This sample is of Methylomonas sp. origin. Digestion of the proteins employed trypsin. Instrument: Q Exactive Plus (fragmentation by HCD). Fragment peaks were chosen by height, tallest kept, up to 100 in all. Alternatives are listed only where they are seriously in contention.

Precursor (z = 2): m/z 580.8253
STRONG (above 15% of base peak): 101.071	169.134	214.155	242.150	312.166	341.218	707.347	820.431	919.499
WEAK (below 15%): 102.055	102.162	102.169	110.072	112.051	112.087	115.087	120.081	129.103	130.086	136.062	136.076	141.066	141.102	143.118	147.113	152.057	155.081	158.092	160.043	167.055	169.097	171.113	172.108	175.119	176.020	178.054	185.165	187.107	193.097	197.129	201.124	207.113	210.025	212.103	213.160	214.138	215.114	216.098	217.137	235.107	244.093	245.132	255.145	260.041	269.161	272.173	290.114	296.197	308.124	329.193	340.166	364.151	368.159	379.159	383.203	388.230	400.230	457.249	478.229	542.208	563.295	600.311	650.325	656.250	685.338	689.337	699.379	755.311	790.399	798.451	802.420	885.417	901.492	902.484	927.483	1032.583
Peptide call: (cam)-AIVIGSYAPGR
ID confidence: likely, 80%
Alternatives: none found
What each peak is: {"a1": 101.071, "R-NH3 immonium": 112.087, "Y immonium": 136.076, "int. AP-CO": 141.102, "int. IG-CO": 143.118, "int. PG": 155.081, "y1-NH3": 158.092, "int. AP": 169.097, "int. IG": 171.113, "y1": 175.119, "int. IV-CO": 185.165, "int. YA-CO": 207.113, "int. IV": 213.160, "a2": 214.155, "y2-NH3": 215.114, "int. YA": 235.107, "b2": 242.150, "int. GSY-H2O": 290.114, "int. GSY": 308.124, "y3-NH3": 312.166, "y3": 329.193, "b3": 341.218, "int. GSYA": 379.159, "y4-NH3": 383.203, "y4": 400.230, "y5": 563.295, "y6": 650.325, "y7-H2O": 689.337, "y7": 707.347, "y8-H2O": 802.420, "y8": 820.431, "y9-H2O": 901.492, "y9": 919.499, "y10": 1032.583}